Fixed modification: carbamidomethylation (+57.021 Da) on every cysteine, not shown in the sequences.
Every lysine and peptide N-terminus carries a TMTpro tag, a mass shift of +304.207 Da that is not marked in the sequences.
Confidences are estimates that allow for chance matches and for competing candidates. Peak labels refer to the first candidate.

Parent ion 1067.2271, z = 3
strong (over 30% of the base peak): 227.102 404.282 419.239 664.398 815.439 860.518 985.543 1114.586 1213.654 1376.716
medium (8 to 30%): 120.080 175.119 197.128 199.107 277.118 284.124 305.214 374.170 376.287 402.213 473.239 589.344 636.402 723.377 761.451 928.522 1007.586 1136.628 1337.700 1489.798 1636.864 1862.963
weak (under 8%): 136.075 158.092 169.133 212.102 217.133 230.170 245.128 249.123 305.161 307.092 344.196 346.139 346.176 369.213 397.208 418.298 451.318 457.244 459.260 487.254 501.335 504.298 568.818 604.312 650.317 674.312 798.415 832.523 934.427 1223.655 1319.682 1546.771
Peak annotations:
| m/z | ion |
|---|---|
| 175.12 | y1+ |
| 419.24 | y3+ |
| 589.34 | y5+ |
| 815.44 | y7+ |
| 928.52 | y8+ |
| 985.54 | y9+ |
| 1114.59 | y10+ |
| 1213.65 | y11+ |
| 1376.72 | y12+ |
| 1489.80 | y13+ |
| 1636.86 | y14+ |
| 1862.96 | y16+ |
| 404.28 | b1+ |
| 501.34 | b2+ |
| 664.40 | b3+ |
| 761.45 | b4+ |
| 860.52 | b5+ |
| 1007.59 | b6+ |
| 1136.63 | b7+ |
| 1223.66 | b8+ |
| 1337.70 | b9+ |
| 158.09 | y1-NH3+ |
| 305.16 | y2-NH3+ |
| 402.21 | y3-NH3+ |
| 798.42 | y7-NH3+ |
| 1319.68 | b9-H2O+ |
| 1546.77 | b11-NH3+ |
| 376.29 | a1+ |
| 636.40 | a3+ |
| 832.52 | a5+ |
| 169.13 | int. PV-CO |
| 197.13 | int. PV |
| 199.11 | int. PE-CO |
| 212.10 | int. NP |
| 217.13 | int. PF-CO |
| 227.10 | int. PE |
| 245.13 | int. PF |
| 249.12 | int. FE-CO |
| 277.12 | int. FE |
| 284.12 | int. PEG |
| 344.20 | int. PVF |
| 374.17 | int. PEF |
| 397.21 | int. EGLP |
| 457.24 | int. PYPV |
| 473.24 | int. PVFE |
| 487.25 | int. PEFL |
| 604.31 | int. PYPVF |
| 650.32 | int. PEFLY |
| 674.31 | int. PVFESN |
| 120.08 | imm(F) |
| 136.08 | imm(Y) |
| 305.21 | cleaved tag |
Potential peptides:
* VPYPVFESNPEFLYVEGLPEGIPFR: 99%
Mods: only the fixed ones
Calculated mass: 3198.6602 Da
Intensity explained: 93%
Bond coverage: 20 of 24
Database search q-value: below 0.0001
Source protein: General transcription factor II-I (Gtf2i, Q9ESZ8)

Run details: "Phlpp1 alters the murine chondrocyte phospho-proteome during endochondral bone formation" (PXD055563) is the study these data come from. Sample species: Mus musculus. Experimental condition: material: chondrocytes; extract: total protein (unenriched); fraction: 06. The digesting enzyme was trypsin. The instrument was Orbitrap Fusion Lumos.